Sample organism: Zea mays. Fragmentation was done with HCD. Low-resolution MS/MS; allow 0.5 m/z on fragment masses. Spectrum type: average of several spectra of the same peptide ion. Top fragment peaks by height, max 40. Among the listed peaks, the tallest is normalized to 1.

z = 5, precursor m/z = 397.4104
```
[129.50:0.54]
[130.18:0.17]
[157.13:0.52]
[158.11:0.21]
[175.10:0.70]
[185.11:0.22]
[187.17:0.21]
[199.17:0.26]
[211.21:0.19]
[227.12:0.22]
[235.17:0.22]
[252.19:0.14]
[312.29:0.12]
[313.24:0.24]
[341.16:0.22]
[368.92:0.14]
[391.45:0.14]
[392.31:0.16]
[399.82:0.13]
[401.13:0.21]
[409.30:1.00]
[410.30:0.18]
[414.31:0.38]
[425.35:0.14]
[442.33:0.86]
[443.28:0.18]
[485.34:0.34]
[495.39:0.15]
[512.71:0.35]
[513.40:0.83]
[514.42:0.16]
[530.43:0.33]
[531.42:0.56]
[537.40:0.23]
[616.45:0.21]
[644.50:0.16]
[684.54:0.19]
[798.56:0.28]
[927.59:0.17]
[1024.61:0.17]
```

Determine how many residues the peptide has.
17 amino acid residues.

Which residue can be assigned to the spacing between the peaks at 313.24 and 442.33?
Peak-to-peak difference 129.09; matches glutamate (E), residue mass 129.04.

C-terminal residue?
That is arginine (R).

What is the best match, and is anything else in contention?
RVGEAMTTLPENFKPHR 99%

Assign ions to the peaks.
409.30 y3
442.33 b4
175.10 y1
512.71 y8(2+)
798.56 y6
313.24 b3
537.40 y4
684.54 y5
443.28 b4 isotope
410.30 y3 isotope
927.59 y7
1024.61 y8
644.50 b6
392.31 y3-NH3
495.39 b5-H2O
425.35 b4-NH3
399.82 y6(2+)
312.29 y2